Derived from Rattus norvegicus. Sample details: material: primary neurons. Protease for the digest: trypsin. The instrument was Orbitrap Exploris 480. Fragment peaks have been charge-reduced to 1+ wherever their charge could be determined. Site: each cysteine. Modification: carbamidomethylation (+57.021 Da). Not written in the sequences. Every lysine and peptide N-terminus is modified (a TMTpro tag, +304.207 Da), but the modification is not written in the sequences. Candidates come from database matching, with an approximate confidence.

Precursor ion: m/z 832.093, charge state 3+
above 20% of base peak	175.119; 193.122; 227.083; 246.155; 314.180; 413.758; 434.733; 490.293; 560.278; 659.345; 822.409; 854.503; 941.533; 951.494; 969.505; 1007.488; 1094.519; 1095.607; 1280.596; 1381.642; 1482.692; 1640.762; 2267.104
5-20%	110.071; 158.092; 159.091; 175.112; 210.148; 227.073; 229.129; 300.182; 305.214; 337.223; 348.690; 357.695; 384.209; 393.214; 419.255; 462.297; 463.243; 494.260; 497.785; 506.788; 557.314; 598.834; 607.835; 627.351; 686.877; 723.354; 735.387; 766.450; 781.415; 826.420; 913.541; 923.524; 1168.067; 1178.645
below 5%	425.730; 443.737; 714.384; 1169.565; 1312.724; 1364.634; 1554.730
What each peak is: b1 +N = 419.255, b2 +A = 490.293, b3 +H = 627.351, b3(2+) = 314.180, b4 +S = 714.384, b4(2+) = 357.695, b5(2+) +A = 393.214, b6(2+) +T = 443.737, b7(2+) +T = 494.260, b11(2+) = 723.354, b4-H2O(2+) = 348.690, b5-H2O(2+) = 384.209, b6-H2O(2+) = 434.733, b7-H2O = 969.505, a2 = 462.297, imm(H) = 110.071, imm(W) = 159.091, intact tag = 305.214
Peptide call: NAHSATTWSGQYVGGAEARIN
Confidence in the match: possible, 50%
Precursor neutral mass: 2493.257 Da